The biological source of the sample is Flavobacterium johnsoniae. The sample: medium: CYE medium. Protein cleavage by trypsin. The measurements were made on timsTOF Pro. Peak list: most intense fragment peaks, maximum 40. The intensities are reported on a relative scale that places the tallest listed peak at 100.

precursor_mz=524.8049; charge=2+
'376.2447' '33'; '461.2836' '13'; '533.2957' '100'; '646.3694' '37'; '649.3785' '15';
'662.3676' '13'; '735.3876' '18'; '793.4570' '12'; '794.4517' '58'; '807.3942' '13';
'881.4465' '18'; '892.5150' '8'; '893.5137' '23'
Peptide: GVVFISIADK
Chance of being right: 90%
Other contenders: -
Monoisotopic mass: 1047.5964 Da
Mass error: -1.1 ppm
Observed mass: 1047.595 Da
Stretches of unproven order: G1-V2, S6-K10
Labelled peaks:
533.2957: y5
646.3694: y6
793.4570: y7
892.5150: y8